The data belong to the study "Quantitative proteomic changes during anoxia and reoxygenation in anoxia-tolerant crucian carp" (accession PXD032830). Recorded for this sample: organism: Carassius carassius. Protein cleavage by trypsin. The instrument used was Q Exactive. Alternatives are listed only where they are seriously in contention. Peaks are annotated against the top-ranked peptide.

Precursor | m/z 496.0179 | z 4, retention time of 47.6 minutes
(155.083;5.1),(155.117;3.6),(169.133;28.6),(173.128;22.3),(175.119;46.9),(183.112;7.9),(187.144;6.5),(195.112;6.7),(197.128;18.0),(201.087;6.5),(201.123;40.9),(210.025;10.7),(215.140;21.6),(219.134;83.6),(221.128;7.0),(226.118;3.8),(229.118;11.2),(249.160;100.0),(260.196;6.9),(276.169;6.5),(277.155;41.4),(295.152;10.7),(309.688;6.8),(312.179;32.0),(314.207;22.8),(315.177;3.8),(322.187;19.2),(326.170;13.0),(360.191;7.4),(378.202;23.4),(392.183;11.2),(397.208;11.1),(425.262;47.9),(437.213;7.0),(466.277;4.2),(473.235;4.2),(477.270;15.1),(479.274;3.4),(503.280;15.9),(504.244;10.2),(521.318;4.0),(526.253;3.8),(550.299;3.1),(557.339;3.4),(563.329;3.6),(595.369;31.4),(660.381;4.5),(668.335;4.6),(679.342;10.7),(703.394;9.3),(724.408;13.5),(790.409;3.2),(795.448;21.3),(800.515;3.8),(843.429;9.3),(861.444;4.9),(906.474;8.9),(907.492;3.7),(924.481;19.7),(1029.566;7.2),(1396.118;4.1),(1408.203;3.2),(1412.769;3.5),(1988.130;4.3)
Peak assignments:
mz,ion
175.119,y1
195.112,b3^2
295.152,y2-NH3
312.179,y2
322.187,internal-AIH
326.170,internal-PVE
397.208,internal-APVE
425.262,y3
479.274,y4-NH3
503.280,y9-H2O^2
504.244,b4
526.253,internal-PVEAE
595.369,y5
660.381,y12^2
724.408,y6
790.409,b7
795.448,y7
843.429,b8-H2O
861.444,b8
906.474,y8-H2O
924.481,y8
Possible sequences:
#1 [Acetyl]-AFKDTGKAPVEAEVAIHR (near certain, 99%)
Intensity explained: 36%
Backbone bonds with an ion: 12 of 17
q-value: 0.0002
Order taken from the database: A1-K3, T5-G6, P9-V10, V14-A15